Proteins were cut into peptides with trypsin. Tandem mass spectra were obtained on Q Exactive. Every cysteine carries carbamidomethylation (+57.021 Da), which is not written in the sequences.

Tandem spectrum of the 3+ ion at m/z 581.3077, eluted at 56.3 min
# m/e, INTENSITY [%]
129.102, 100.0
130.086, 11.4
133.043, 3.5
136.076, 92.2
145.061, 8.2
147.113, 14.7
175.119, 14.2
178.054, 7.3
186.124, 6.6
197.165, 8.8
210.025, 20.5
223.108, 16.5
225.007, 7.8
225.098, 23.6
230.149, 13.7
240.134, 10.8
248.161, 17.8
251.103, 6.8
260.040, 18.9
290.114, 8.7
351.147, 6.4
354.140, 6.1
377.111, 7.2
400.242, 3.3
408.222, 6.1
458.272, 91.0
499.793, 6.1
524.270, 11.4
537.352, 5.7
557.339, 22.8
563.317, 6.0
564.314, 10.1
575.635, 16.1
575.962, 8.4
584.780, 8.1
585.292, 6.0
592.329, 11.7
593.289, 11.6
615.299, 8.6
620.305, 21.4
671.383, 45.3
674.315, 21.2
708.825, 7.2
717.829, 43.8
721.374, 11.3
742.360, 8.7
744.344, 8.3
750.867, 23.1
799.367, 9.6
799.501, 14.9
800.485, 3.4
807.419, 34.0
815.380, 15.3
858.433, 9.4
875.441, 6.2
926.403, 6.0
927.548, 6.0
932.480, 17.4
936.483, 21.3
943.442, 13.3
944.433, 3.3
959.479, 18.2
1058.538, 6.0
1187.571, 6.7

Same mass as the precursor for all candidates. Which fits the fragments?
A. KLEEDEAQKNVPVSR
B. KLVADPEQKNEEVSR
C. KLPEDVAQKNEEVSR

It's A: KLEEDEAQKNVPVSR. How many b and y ions match? 15 for A, 3 for B and 3 for C.

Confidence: almost certain
Fragment assignments:
- y1+ +R, 175.12
- y4+ +PVS, 458.27
- y5+ +V, 557.34
- y6+ +N, 671.38
- y7++ +K, 400.24
- y8+ +Q, 927.55
- y9++ +A, 499.79
- y10++ +E, 564.31
- y13++ +EED, 750.87
- y14++ +L, 807.42
- b5+, 615.30
- b6+ +E, 744.34
- b7+ +A, 815.38
- b8+ +Q, 943.44
- b10++ +KN, 593.29
- y13-NH3++, 742.36
- b8-NH3+, 926.40
- b10-NH3++, 584.78
- parent-NH3+++, 575.64